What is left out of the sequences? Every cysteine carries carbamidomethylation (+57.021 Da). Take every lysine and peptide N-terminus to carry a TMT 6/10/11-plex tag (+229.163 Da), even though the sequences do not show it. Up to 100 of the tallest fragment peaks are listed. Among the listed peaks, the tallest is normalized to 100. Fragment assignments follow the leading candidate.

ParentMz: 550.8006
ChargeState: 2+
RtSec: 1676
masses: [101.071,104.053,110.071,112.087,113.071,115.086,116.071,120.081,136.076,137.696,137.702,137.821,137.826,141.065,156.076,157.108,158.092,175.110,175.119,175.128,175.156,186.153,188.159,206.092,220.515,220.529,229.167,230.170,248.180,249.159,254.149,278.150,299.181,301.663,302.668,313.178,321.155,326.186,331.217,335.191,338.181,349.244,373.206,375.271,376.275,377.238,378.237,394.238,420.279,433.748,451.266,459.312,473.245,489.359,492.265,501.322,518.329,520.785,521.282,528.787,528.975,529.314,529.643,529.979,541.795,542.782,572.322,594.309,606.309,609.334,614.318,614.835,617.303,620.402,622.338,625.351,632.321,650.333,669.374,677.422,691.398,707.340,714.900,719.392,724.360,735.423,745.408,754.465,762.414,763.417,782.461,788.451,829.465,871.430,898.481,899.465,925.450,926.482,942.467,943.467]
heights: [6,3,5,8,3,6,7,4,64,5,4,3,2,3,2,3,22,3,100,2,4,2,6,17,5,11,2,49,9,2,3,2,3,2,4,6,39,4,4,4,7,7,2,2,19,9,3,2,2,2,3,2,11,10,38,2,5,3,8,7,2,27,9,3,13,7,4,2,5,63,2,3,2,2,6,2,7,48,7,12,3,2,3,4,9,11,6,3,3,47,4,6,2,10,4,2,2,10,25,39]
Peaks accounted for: 175.119 -> y_1+ | 338.181 -> y_2+ | 451.266 -> y_3+ | 609.334 -> y_5+ | 724.360 -> y_6+ | 377.238 -> b_1+ | 492.265 -> b_2+ | 650.333 -> b_4+ | 763.417 -> b_5+ | 926.482 -> b_6+ | 157.108 -> y_1-H2O+ | 158.092 -> y_1-NH3+ | 321.155 -> y_2-NH3+ | 707.340 -> y_6-NH3+ | 632.321 -> b_4-H2O+ | 745.408 -> b_5-H2O+ | 349.244 -> a_1+ | 622.338 -> a_4+ | 735.423 -> a_5+ | 898.481 -> a_6+ | 541.795 -> p-H2O++ | 112.087 -> R-NH3 immonium | 120.081 -> F immonium | 136.076 -> Y immonium | 230.170 -> intact tag
Best match: FDGTIYR
Match confidence: 0.95
Monoisotopic mass: 1099.5865 Da
Share of listed intensity explained: 58%
Protein: Choline dehydrogenase (betA, A0ABX6NM91)
Order taken from the database: G3-T4

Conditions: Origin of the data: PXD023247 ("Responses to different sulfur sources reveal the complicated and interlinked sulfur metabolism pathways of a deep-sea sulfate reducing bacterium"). Sample origin: Oceanidesulfovibrio marinus. Experimental condition: run type: fraction series; strain: CS1; material: cells. Proteolytic enzyme: trypsin. The instrument was Q Exactive Plus, and the fragmentation method was HCD.